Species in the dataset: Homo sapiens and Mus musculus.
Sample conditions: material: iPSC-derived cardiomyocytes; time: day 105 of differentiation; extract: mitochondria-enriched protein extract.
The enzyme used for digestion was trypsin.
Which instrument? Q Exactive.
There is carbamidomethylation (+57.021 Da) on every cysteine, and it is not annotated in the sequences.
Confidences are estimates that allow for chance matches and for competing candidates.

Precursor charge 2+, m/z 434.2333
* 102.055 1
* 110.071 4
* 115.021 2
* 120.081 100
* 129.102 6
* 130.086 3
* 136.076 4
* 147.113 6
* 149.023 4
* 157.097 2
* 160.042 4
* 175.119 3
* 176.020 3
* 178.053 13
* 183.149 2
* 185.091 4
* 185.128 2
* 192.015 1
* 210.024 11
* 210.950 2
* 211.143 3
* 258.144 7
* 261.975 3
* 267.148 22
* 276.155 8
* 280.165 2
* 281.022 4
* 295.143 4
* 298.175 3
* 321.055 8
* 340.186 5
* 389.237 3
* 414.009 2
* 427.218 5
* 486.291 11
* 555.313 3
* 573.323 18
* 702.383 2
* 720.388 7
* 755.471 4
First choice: FFSPELK
Posterior probability: 0.80
Lower-ranked matches: FFSPLEK (0.15)
These differ by one swap of neighbours.
Observed mass: 866.452 Da
Peaks accounted for (best match): 102.055 is immonium E, 120.081 is immonium F, 129.102 is y1-H2O, 130.086 is y1-NH3, 147.113 is y1, 157.097 is internal SP-CO, 185.091 is internal SP, 267.148 is a2, 295.143 is b2, 340.186 is internal PEL, 389.237 is y3, 427.218 is internal SPEL, 486.291 is y4, 555.313 is y5-H2O, 573.323 is y5, 702.383 is y6-H2O, 720.388 is y6